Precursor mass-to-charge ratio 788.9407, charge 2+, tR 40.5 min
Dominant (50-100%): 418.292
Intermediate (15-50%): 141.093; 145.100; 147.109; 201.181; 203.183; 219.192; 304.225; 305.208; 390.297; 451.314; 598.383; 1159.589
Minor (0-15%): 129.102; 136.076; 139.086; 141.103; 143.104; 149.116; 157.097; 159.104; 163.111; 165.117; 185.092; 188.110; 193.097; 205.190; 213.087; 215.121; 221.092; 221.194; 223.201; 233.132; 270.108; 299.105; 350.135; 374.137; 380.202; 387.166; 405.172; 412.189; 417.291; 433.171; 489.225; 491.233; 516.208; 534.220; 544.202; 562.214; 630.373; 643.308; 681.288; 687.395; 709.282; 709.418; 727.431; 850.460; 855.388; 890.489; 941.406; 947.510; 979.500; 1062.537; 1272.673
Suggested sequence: (+304.21)-LPDGYEFK(+304.21)
Assignment confidence: confident
Mass error: -5.7 ppm
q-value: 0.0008
Order taken from the database: none
Ion assignments: y1 +K(+304.21) 451.31, y2 +F 598.38, y3 +E 727.43, y4 +Y 890.49, y5 +G 947.51, y6 +D 1062.54, y7 +P 1159.59, b1 +(+304.21)-L 418.29, b3 +PD 630.37, b4 +G 687.40, b5 +Y 850.46, b6 +E 979.50, y3-H2O 709.42, a1 390.30, int(PDG) 270.11, int(GYE) 350.14, int(PDGY) 433.17, int(PDGYE) 562.21, int(PDGYEF) 709.28, Y immonium 136.08

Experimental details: The sample derives from Capra hircus. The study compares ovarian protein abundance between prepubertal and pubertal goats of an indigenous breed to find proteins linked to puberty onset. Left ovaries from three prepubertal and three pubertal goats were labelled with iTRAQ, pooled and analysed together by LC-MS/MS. Sample details: strain: Anhui white goat; material: ovary; itraq mix: prepubertal and pubertal ovaries. Proteins were digested with trypsin. Acquisition was done on Q Exactive HF.